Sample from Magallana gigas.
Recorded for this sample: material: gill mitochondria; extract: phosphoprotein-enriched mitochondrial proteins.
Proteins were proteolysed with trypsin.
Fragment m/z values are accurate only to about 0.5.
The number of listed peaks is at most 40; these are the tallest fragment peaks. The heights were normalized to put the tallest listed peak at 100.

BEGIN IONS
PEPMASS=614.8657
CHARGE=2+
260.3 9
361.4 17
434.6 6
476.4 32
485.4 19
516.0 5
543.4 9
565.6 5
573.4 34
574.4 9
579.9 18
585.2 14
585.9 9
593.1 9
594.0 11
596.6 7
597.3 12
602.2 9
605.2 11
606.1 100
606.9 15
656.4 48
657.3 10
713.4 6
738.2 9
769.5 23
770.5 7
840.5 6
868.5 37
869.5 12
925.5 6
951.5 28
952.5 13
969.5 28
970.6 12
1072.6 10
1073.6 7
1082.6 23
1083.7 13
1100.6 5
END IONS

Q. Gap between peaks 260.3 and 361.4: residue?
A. It works out to 101.1, which fits threonine (T) (residue mass 101.0).

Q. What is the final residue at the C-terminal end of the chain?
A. It is lysine (K).

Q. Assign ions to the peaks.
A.
- parent-H2O++, 606.1
- b6, 656.4
- b8, 868.5
- y5, 573.4
- b9-H2O++, 476.4
- b9-H2O, 951.5
- b9, 969.5
- b7, 769.5
- b10, 1082.6
- b9++, 485.4
- y3, 361.4
- b10 isotope, 1083.7
- b9 isotope, 970.6
- b8 isotope, 869.5
- b6 isotope, 657.3
- y10, 1072.6
- y5 isotope, 574.4
- y2, 260.3
- b7 isotope, 770.5
- y10 isotope, 1073.6
- a8, 840.5

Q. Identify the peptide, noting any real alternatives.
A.
* RPISSDLVTIK (0.99)